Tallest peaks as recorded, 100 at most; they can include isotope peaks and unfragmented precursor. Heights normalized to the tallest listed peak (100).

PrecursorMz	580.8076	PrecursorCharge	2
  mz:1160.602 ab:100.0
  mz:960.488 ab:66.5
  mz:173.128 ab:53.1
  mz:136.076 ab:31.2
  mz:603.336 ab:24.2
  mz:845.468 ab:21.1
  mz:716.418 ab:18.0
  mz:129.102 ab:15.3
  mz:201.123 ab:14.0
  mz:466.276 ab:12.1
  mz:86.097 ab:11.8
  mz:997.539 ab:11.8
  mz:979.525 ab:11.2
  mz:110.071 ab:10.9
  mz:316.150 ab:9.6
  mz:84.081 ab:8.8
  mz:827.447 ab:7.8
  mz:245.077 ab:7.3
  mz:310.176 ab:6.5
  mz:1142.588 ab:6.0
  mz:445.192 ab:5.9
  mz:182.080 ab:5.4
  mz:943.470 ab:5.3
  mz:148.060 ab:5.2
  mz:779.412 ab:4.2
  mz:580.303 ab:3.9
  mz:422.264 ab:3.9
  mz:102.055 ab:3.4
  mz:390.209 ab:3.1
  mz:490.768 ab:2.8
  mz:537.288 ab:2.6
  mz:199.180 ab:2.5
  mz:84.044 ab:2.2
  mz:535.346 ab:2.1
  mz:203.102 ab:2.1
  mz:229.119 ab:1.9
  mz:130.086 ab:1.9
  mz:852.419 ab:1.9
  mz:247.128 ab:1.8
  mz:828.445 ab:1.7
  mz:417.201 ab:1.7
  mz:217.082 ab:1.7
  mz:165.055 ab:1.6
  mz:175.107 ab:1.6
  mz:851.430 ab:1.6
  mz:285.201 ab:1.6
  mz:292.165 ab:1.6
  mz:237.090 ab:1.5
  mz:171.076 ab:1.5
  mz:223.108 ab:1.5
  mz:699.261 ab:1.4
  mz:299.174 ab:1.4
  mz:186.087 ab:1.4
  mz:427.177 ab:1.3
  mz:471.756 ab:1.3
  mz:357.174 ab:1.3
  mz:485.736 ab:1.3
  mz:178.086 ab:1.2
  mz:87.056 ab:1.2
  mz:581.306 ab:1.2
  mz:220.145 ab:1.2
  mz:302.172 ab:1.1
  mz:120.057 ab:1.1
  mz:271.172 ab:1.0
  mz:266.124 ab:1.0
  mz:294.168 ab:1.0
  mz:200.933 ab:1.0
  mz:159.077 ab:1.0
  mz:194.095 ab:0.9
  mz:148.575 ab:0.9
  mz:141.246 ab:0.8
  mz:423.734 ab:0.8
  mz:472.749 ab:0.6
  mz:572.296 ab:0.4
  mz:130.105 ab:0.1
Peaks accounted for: 182.080: y1 | 310.176: y2 | 466.276: y3 | 603.336: y4 | 302.172: y4 2+ | 716.418: y5 | 845.468: y6 | 960.488: y7 | 537.288: y8 2+ | 201.123: b2 | 316.150: b3 | 445.192: b4 | 851.430: b7 | 979.525: b8 | 292.165: y2-H2O | 827.447: y6-H2O | 943.470: y7-NH3 | 427.177: b4-H2O | 173.128: a2 | 572.296: precursor-NH3 2+ | 1160.602: precursor | 217.082: internal-DE-CO | 229.119: internal-LD | 245.077: internal-DE | 285.201: internal-RK | 294.168: internal-HR | 422.264: internal-HRK | 535.346: internal-LHRK | 84.044: immonium E-H2O | 84.081: immonium K-NH3 | 86.097: immonium L/I | 102.055: immonium E | 110.071: immonium H | 136.076: immonium Y | 828.445: y6-H2O isotope
Putative IDs:
  SLDELHRKY (very high)
Modified residues: none; Monoisotopic mass: 1159.5986 Da; Bond coverage: 8 of 8; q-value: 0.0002; Source protein: Sodium/potassium-transporting ATPase subunit alpha-1 (ATP1A1, P05023); Location: 47-55; Taxon: Homo sapiens; Observed mass: 1159.601 Da

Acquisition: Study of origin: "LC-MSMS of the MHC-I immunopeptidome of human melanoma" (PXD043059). The material is from Homo sapiens. Conditions of this sample: extract: MHC class I immunoprecipitated peptides. The peptides were measured without protease digestion. Mass spectrometer: orbitrap.